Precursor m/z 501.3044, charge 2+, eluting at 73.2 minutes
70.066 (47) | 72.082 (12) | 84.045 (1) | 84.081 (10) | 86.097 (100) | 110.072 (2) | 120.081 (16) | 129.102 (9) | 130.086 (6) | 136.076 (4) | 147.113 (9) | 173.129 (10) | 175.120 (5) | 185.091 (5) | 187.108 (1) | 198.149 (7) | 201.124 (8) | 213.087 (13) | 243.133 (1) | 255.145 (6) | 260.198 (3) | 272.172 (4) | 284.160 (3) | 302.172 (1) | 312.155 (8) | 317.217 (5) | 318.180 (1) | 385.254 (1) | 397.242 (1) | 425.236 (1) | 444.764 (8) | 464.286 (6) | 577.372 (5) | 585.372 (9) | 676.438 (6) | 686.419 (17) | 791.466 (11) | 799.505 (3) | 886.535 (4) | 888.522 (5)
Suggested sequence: IPDVLFGLK
Certainty: very strong
Other candidates: none close
PTMs: none | Formula: C49H80N10O12 | Calculated monoisotopic mass: 1000.5957 Da | Mass error: -1.5 ppm | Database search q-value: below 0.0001 | Precursor neutral mass: 1000.594 Da
Peaks accounted for:
  86.10 immonium L/I
  70.07 immonium P
  120.08 immonium F
  213.09 int PD
  72.08 immonium V
  791.47 y7
  84.08 immonium K-NH3
  129.10 y1-H2O
  147.11 y1
  312.16 int PDV
  444.76 y8++
  130.09 y1-NH3
  464.29 y4
  676.44 y6
  317.22 y3
  888.52 y8
  577.37 y5
  185.09 int PD-CO
  260.20 y2
  425.24 b4
  397.24 a4
  318.18 int LFG

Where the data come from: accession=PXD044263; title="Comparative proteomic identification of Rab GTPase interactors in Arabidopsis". In terms of species, the sample is from Arabidopsis thaliana. Recorded for this sample: strain: Col-0; material: roots; treatment: naphthyl acetic acid; dose: 5 µM; time: 3 days after treatment (17 days growth); medium: 0.3x Murashige and Skoog, 1% sucrose, liquid; extract: anti-GFP co-immunoprecipitation of crosslinked microsomes. Proteins were cut into peptides with trypsin. Analysis was carried out on Q Exactive.